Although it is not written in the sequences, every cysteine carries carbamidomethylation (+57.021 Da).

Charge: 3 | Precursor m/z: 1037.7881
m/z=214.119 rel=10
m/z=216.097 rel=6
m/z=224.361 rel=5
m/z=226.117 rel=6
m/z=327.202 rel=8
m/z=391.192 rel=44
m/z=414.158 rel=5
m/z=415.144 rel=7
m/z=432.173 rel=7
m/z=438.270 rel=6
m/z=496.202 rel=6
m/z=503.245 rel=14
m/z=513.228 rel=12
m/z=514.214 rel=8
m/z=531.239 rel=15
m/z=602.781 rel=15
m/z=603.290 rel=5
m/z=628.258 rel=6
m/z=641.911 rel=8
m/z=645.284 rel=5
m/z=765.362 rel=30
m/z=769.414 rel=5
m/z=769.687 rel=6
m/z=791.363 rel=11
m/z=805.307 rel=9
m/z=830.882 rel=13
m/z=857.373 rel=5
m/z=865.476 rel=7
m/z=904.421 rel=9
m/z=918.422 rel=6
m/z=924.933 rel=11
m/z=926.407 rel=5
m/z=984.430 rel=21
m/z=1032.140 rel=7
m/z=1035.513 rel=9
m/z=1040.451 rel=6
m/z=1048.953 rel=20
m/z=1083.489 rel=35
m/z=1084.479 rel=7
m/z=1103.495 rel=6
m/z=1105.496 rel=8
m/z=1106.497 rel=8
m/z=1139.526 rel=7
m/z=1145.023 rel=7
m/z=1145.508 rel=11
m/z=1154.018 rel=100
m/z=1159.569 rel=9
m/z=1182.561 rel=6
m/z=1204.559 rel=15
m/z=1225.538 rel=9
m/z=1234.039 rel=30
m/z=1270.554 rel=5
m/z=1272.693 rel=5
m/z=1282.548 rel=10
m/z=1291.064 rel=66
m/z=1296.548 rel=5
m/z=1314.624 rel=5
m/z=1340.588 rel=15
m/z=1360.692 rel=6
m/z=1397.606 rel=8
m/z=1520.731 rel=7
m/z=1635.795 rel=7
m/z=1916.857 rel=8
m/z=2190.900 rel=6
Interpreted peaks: 1154.018 y19^2 | 1291.064 y21^2 | 391.192 y3 | 765.362 y13^2 | 1234.039 y20^2 | 984.430 y16^2 | 1048.953 y17^2 | 1340.588 y22^2 | 531.239 b5 | 602.781 y10^2 | 1204.559 y10 | 503.245 a5 | 830.882 y14^2 | 513.228 b5-18 | 791.363 y6 | 1145.508 y19-17^2 | 214.119 internal NV | 1282.548 y21-17^2 | 904.421 y15^2 | 805.307 b7 | 1225.538 y20-17^2 | 1397.606 y23^2 | 1106.497 y9 iso1 | 1105.496 y9 | 514.214 b5-17 | 1145.023 y19-18^2 | 432.173 b4 | 415.144 b4-17 | 1040.451 y17-17^2 | 628.258 b6-17 | 216.097 internal TN | 414.158 b4-18 | 645.284 b6
Suggested sequence: TN(deam)TNVNCPIECFMPLDVQADREDSRE
Probability: 55%
Alternative assignments: TNTN(deam)VNCPIECFMPLDVQADREDSRE, 25%
Positional isomers that this scan does not fully resolve.
Precursor neutral mass: 3110.342 Da

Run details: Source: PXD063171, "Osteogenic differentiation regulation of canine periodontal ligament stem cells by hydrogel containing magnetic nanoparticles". Material from Canis lupus lupus was analysed. Protease for the digest: trypsin. Data acquired on Q Exactive.